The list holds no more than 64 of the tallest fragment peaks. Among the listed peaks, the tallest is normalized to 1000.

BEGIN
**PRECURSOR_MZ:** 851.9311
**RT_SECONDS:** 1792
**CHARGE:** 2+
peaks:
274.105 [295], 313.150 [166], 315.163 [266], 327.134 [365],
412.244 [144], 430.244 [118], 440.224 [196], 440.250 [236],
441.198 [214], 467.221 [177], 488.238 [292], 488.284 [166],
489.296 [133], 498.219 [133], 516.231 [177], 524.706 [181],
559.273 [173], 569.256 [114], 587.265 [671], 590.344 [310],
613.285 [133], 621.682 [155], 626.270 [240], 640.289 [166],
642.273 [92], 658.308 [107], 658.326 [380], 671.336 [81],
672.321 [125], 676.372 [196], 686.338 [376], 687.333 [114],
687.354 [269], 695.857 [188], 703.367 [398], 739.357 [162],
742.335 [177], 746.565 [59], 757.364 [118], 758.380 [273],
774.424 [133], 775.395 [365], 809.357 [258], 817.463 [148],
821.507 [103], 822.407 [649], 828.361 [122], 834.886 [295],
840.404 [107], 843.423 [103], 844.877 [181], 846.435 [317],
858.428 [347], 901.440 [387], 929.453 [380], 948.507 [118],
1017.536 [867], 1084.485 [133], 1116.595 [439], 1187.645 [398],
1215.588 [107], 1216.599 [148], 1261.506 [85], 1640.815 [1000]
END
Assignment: GESLEAVATAAQSNVQK, 99%
Molecular formula: C70H119N21O28 | Theoretical neutral mass: 1701.8533 Da | Share of listed intensity explained: 39% | Bonds covered: 9 of 16 | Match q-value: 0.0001 | Taxon: Caulobacter vibrioides | Precursor neutral mass: 1701.848 Da | Order not fixed by the main ion series: G1-S3, L4-E5, Q12-S13, N14-K17
Assigned peaks: {"488.284": "y4", "703.367": "y6", "774.424": "y7", "1017.536": "y10", "1116.595": "y11", "1187.645": "y12", "274.105": "b3", "516.231": "b5", "587.265": "b6", "686.338": "b7", "757.364": "b8", "858.428": "b9", "929.453": "b10", "1215.588": "b13", "498.219": "b5-H2O", "569.256": "b6-H2O", "739.357": "b8-H2O", "840.404": "b9-H2O", "488.238": "a5", "559.273": "a6", "843.423": "precursor-NH3²⁺", "1216.599": "b13 13C"}

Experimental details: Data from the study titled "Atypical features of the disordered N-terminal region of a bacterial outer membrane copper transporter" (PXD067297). Material from Caulobacter vibrioides NA1000 was analysed. Experimental condition: strain: NA1000; medium: PYE. The protease here was trypsin. MS/MS acquired on timsTOF Pro.